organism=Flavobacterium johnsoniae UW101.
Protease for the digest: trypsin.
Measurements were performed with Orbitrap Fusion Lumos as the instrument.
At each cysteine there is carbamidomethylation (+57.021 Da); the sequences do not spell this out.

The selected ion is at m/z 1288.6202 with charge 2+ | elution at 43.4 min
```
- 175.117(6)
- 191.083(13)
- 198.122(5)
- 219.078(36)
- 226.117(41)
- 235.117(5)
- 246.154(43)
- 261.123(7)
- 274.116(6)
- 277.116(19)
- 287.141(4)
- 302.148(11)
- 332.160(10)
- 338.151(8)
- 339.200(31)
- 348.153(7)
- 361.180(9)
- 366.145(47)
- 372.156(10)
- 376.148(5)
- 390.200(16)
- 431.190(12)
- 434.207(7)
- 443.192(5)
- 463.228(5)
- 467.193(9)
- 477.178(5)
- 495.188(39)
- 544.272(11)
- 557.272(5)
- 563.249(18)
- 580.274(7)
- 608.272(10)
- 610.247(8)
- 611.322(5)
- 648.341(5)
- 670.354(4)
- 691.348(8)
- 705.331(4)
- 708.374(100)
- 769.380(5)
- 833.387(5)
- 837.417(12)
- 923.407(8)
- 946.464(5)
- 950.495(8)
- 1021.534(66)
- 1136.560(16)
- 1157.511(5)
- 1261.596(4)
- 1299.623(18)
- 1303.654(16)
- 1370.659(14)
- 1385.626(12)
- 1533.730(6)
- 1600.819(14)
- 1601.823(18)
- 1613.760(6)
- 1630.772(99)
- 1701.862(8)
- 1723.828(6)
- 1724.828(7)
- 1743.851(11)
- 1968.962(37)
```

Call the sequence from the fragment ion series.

Given a precursor m/z of 1288.6202 and a charge of 2+, the neutral mass equals 2575.226 Da.

The y ions, taken from the C-terminus, build up from water plus a proton (19.018):
y1 175.117: +156.099 = R
y2 246.154: +71.037 = A
y3 361.180: +115.026 = D
y5 611.322: +250.142 = a gap, perhaps H + L/I
y6 708.374: +97.052 = P
y7 837.417: +129.043 = E
y8 950.495: +113.078 = L/I
y9 1021.534: +71.039 = A
y10 1136.560: +115.026 = D
y11 1299.623: +163.063 = Y
y12 1370.659: +71.036 = A
y13 1533.730: +163.071 = Y
y14 1630.772: +97.042 = P
y15 1743.851: +113.079 = L/I
y17 1968.962: +225.111 = a gap, perhaps P + Q
Interval from the last y ion to the full peptide (MH+): 607.27 = a stretch that the mass alone does not identify

In the b series, reading runs from the N-terminus and begins at a proton (1.007):
b2 219.078: +218.071 = a gap, perhaps A + M(+15.99), or M + S
b3 366.145: +147.067 = F
b4 495.188: +129.043 = E
b5 608.272: +113.084 = L/I
b7 833.387: +225.115 = a gap, perhaps P + Q
b8 946.464: +113.077 = L/I

These steps get as far as [gap 218.071]FEL[gap 225.115]LPYAYDALEP[gap 250.142]DAR, leaving the gaps open. Read L as L or I.

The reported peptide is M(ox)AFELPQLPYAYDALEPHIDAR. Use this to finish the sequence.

The gap of 218.071 is M(ox)A, calculated 218.073.
The gap of 225.115 is PQ, calculated 225.111.
The gap of 250.142 is HI, calculated 250.143.
The whole peptide comes to 2575.242 Da, against 2575.226 measured.

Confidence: 99%
Peaks accounted for: y1 at 175.12; y2 at 246.15; y3 at 361.18; y5 at 611.32; y6 at 708.37; y7 at 837.42; y8 at 950.50; y9 at 1021.53; y10 at 1136.56; y11 at 1299.62; y12 at 1370.66; y13 at 1533.73; y14 at 1630.77; y15 at 1743.85; y17 at 1968.96; b2 at 219.08; b3 at 366.15; b4 at 495.19; b5 at 608.27; b7 at 833.39; b8 at 946.46; y6-17 at 691.35; y14-17 at 1613.76; b3-64 at 302.15; b4-64 at 431.19; b4-18 at 477.18; b5-64 at 544.27; b7-64 at 769.38; a2 at 191.08; a3 at 338.15; a4 at 467.19; a5 at 580.27; internal PQ-28 at 198.12; internal PQ at 226.12; internal PH at 235.12; internal PY at 261.12; internal FE at 277.12; internal PYA at 332.16; internal LPQ at 339.20; internal AFE at 348.15; internal FEL at 390.20; internal PHID at 463.23; internal PYAYD at 610.25; internal PQLPYA at 670.35